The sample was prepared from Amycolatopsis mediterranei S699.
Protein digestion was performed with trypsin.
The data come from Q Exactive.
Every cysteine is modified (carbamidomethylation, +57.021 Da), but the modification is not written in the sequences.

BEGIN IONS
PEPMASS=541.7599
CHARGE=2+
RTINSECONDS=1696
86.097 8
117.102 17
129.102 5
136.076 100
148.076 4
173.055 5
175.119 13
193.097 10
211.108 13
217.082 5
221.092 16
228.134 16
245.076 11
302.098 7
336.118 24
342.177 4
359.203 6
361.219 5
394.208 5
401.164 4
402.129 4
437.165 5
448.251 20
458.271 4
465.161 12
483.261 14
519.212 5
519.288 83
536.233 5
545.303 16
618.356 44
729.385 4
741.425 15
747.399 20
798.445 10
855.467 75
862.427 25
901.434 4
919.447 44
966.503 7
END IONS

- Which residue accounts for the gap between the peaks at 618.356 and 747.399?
  The spacing comes out at 129.043. That corresponds to glutamate (E), residue mass 129.043.

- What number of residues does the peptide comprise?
  Residues: 10.

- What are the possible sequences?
    YGDEVASSVR, 0.99

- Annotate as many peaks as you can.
  175.119 y(1)+
361.219 y(3)+
448.251 y(4)+
519.288 y(5)+
618.356 y(6)+
747.399 y(7)+
862.427 y(8)+
919.447 y(9)+
221.092 b(2)+
336.118 b(3)+
465.161 b(4)+
729.385 y(7)-H2O+
901.434 y(9)-H2O+
193.097 a(2)+
437.165 a(4)+
173.055 int GD
217.082 int DE-CO
245.076 int DE
302.098 int GDE
401.164 int GDEV
136.076 imm. Y

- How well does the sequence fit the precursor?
  m/z (calc) = 541.7593; error = +1.1 ppm.